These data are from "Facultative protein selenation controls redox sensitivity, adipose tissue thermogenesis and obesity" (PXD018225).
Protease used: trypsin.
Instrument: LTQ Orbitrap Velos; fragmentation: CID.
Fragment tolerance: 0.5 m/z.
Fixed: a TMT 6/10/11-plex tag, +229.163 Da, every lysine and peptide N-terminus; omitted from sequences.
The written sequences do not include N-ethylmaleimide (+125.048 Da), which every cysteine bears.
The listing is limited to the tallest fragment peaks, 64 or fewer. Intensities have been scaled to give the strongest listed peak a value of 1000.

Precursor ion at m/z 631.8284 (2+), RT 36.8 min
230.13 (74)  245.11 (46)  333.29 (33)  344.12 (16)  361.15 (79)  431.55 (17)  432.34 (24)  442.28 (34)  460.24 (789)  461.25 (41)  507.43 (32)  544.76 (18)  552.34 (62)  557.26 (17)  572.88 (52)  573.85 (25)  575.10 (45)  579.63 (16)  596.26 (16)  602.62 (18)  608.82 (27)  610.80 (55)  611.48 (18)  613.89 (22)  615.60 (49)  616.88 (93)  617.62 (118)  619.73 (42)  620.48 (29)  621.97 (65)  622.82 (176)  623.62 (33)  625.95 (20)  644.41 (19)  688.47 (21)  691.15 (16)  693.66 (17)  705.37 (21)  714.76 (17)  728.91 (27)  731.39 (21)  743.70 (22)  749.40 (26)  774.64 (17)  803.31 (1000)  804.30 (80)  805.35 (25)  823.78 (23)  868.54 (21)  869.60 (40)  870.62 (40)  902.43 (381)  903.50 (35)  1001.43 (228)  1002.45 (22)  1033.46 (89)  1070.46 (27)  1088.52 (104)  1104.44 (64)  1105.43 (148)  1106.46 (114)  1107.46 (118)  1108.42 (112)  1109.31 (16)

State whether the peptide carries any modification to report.
No reportable modification.

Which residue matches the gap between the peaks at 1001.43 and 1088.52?
Gap 87.09: serine (S), residue mass 87.03.

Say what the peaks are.
803.31 (y6), 902.43 (y7), 1001.43 (b6), 1088.52 (b7), 245.11 (y2-NH3), 557.26 (y5-H2O), 1070.46 (b7-H2O), 333.29 (a1), 432.34 (a2), 460.24 (y4 or b2), 622.82 (parent-H2O 2+), 804.30 (y6 isotope), 903.50 (y7 isotope), 1002.45 (b6 isotope)

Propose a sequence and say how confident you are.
{"MVCDVVSR": "confident, 99%"}

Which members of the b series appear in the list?
b6 and b7.